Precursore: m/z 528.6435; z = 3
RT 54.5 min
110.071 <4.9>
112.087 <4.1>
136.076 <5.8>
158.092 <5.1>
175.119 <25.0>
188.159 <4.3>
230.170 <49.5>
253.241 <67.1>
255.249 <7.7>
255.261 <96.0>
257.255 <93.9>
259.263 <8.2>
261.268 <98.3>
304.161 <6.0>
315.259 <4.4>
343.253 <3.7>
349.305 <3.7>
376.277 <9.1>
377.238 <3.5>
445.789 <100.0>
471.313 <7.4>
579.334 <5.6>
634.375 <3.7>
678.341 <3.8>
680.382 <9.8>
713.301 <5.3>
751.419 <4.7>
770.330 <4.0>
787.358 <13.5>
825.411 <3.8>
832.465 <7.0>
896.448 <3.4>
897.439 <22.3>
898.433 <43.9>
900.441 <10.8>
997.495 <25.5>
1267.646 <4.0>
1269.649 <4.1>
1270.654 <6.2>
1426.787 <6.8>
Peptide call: [+229.1629]-K[+229.1629]PIPQEEER (90%)
Formula: C64[13C]8H120N16[15N]2O21; Matched intensity: 18%; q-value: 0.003; Observed mass: 1582.909 Da; Stretches of unproven order: P4-E7
Ion assignments: 175.12 is y1 | 304.16 is y2 | 787.36 is y6 | 900.44 is y7 | 997.50 is y8 | 158.09 is y1-17 | 770.33 is y6-17 | 112.09 is Imm-R-17 | 230.17 is intact tag

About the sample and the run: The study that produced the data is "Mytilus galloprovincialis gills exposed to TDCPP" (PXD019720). Origin (species): Mytilus galloprovincialis. Sample conditions: run type: fraction series; material: gills; mixed conditions: control, solvent control (acetone) and TDCPP 10 µg/L at 7 and 28 days; extract: high pH reversed-phase peptide fraction; fraction: fraction 4. The enzyme used for digestion was trypsin. Mass spectrometer: LTQ Orbitrap Elite.